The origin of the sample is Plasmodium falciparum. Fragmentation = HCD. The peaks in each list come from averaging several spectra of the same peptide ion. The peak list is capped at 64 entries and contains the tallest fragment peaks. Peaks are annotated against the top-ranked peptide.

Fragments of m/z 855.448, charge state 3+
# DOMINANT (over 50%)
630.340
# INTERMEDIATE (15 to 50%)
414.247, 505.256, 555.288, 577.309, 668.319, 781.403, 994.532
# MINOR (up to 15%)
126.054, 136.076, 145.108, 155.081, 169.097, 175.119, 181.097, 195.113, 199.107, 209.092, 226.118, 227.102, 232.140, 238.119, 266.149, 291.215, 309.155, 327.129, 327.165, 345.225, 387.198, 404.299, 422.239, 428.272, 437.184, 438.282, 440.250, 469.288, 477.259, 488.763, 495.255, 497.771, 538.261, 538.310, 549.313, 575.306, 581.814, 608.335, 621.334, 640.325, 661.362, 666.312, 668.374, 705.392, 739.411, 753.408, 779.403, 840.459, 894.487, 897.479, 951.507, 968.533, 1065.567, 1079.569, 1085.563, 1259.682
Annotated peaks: 136.076: imm(Y); 145.108: intact tag; 155.081: internal PG; 169.097: internal PA; 175.119: y1; 195.113: internal PP; 199.107: internal PE-CO; 209.092: internal PE-H2O; 226.118: internal QP; 227.102: internal PE; 232.140: b1; 266.149: internal PPA; 327.165: internal APGT; 345.225: b2; 387.198: y3; 437.184: internal IC[+57.0215]Y; 440.250: internal PGTAL; 477.259: a3; 488.763: y10-H2O 2+; 495.255: internal PAPGTA; 497.771: y10 2+; 505.256: b3; 538.261: y5-NH3; 555.288: y5; 581.814: y12 2+; 621.334: y13-H2O 2+; 630.340: y13 2+; 640.325: a4; 668.319: b4; 668.374: y6; 739.411: y7; 753.408: a5; 781.403: b5; 840.459: y8; 894.487: b6; 897.479: y9; 951.507: b7; 994.532: y10; 1065.567: y11; 1079.569: b8; 1259.682: y13
Peptide: [+144.1021]-SIC[+57.0215]YLLGQPEPPAPGTALPAPDR [99%]
Monoisotopic mass: 2563.3226 Da
Explained intensity: 79%
Bond coverage: 19 of 22